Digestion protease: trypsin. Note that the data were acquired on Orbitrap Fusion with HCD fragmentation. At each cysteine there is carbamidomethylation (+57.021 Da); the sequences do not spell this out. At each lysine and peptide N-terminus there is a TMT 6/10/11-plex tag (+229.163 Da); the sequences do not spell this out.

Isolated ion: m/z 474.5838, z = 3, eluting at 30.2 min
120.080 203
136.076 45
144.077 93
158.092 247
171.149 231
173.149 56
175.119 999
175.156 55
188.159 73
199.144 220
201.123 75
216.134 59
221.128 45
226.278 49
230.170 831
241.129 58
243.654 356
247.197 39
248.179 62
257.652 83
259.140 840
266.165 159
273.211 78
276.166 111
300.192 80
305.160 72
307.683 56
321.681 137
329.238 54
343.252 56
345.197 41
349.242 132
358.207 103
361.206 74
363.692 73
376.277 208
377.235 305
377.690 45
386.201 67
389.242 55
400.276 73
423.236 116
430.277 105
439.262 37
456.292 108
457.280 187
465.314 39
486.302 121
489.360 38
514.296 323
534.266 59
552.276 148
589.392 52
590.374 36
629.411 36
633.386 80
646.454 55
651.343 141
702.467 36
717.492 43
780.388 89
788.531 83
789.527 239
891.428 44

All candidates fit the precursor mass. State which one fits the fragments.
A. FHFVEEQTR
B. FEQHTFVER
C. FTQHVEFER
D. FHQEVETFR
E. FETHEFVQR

D: FHQEVETFR.

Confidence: secure, 99%
Peak assignments: y(1) 175.119, cleaved tag 230.170, b(2) 514.296, b(1) 377.235, y(1)-NH3 158.092, Imm-F 120.080, y(4) 552.276, y(5) 651.343, b(3)++ 321.681, a(1) 349.242, a(2) 486.302, y(3) 423.236, y(6) 780.388, b(2)++ 257.652, y(2)-NH3 305.160, b(4)++ 386.201, y(4)-H2O 534.266, b(4)-NH3++ 377.690